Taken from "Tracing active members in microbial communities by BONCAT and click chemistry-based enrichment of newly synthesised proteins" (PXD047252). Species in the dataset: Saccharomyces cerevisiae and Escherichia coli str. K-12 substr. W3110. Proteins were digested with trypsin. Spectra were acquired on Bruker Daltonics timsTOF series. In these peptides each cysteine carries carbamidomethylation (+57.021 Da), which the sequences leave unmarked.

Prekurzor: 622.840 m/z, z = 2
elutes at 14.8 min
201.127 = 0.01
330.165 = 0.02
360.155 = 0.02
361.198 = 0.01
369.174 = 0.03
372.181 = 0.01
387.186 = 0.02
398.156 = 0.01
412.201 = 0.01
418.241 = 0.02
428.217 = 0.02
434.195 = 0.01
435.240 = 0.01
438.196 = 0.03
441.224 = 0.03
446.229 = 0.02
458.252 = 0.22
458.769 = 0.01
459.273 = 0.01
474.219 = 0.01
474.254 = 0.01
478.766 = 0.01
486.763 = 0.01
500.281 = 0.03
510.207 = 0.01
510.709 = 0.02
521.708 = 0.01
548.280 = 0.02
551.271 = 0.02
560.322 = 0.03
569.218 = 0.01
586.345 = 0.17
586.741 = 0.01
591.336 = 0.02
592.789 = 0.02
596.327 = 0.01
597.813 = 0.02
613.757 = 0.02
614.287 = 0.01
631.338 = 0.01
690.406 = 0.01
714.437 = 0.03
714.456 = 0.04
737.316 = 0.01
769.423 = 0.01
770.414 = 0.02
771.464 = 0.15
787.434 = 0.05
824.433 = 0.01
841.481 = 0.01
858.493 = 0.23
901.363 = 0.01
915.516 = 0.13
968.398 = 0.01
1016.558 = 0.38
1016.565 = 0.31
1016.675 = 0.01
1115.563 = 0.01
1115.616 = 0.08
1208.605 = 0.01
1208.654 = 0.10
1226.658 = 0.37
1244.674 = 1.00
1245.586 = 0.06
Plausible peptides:
- EVTGSGKKPWR (99%)
Mods: none | Calculated mass: 1243.6673 Da | Share of listed intensity explained: 62% | Backbone bonds with an ion: 9 of 10 | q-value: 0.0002 | Protein: Large ribosomal subunit protein uL4 (rplD, P60725) | Location: 51-61 | Species: Escherichia coli | Termini: one end was not made by the enzyme | Order not shown by the fragments: W10-R11
Interpreted peaks: 201.127 -> a2 | 330.165 -> b3 | 361.198 -> y2 | 369.174 -> b4-18 | 387.186 -> b4 | 441.224 -> y3-17 | 458.252 -> y3 | 474.219 -> b5 | 586.345 -> y4 | 714.437 -> y5 | 769.423 -> b8-18 | 770.414 -> b8-17 | 771.464 -> y6 | 787.434 -> b8 | 858.493 -> y7 | 915.516 -> y8 | 1016.565 -> y9 | 1115.616 -> y10 | 1244.674 -> precursor